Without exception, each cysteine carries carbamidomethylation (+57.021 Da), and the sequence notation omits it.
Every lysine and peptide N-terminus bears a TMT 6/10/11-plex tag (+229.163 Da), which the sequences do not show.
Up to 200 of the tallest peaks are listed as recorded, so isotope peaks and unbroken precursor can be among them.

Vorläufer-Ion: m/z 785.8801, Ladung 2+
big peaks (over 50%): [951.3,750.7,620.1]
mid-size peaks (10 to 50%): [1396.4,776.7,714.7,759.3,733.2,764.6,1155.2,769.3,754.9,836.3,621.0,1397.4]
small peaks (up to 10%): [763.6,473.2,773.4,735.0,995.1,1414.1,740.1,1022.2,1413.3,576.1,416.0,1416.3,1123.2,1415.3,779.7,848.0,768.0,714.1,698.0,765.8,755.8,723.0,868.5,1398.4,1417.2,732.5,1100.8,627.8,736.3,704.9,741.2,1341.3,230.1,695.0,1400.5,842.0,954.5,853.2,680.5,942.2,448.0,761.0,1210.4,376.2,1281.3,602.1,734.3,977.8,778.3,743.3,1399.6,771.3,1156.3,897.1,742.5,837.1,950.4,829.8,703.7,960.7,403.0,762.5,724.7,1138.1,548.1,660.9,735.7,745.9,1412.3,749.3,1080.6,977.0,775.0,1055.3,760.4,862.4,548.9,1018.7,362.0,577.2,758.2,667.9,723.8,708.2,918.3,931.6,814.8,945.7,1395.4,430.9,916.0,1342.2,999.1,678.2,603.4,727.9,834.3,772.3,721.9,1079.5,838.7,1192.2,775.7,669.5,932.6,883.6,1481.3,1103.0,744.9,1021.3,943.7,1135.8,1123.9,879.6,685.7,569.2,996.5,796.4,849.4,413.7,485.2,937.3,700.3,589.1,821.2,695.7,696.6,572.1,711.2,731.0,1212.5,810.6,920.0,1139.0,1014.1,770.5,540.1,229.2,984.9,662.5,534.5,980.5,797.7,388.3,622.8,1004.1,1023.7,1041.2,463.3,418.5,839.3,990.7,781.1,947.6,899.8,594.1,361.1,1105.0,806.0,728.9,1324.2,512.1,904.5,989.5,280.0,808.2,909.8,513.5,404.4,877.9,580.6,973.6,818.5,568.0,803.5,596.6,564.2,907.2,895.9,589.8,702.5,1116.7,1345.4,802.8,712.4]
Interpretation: WCFLDATSADR 0.99
Mods: only the fixed ones
Protein match: Diacylglycerol kinase iota (Dgki, D3YWQ0)
Residues: 805-815
Taxon: Mus musculus
Stretches of unproven order: F3-L4
Matched peaks: 951.3: b5; 620.1: y6; 1396.4: b10; 776.7: precursor-18^2+; 1155.2: y10; 836.3: b4; 621.0: y6 iso1; 1397.4: b10 iso1; 735.0: y7; 1022.2: b6; 576.1: b2; 416.0: b1; 1123.2: b7; 448.0: y4; 1210.4: b8; 1281.3: b9; 602.1: y6-18; 1156.3: y10 iso1; 837.1: b4 iso1; 548.1: a2; 577.2: b2 iso1

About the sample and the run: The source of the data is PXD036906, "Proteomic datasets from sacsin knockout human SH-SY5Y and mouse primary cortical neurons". The specimen is from Mus musculus. Protease for the digest: trypsin. For these spectra the fragmentation method was CID. Fragment tolerance: 0.5 m/z.